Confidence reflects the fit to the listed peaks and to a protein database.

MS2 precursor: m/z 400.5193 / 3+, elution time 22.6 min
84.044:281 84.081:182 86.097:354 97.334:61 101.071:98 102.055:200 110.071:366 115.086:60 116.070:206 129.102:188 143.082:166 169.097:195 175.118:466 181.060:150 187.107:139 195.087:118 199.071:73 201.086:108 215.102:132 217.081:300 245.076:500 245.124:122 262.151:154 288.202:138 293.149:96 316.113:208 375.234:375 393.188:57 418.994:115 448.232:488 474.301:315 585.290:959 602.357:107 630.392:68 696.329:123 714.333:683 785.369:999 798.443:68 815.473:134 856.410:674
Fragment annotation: 84.044 immonium E-H2O, 86.097 immonium L/I, 102.055 immonium E, 110.071 immonium H, 115.086 int AA-CO, 143.082 int AA, 175.118 y1, 187.107 a2, 201.086 int EA, 215.102 b2, 217.081 int DE-CO, 245.076 int DE, 288.202 y2, 293.149 y4^2, 316.113 int DEA, 393.188 y6^2, 448.232 y3, 585.290 y4, 696.329 y5-H2O, 714.333 y5, 785.369 y6, 856.410 y7
Putative IDs:
#1 VDEAAEHC[Carbamidomethyl]LR | 0.99
Formula: C48H78N16O18S
Precursor error: -3.3 ppm
Matched intensity: 73%
Bonds covered: 8 of 9
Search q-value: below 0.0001
Protein match: Uncharacterized protein (A0A5K4F889)
Likely also present: STGHNVQVISR (3+), giving 262.151 y2, 375.234 y3, 474.301 y4, 602.357 y5, 815.473 y7

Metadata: Source species: Schistosoma mansoni. The sample: material: esophageal fragment of adult worm; time: adult, 45 days after mouse infection. Cleaved with trypsin. The peptides were measured on Q Exactive HF.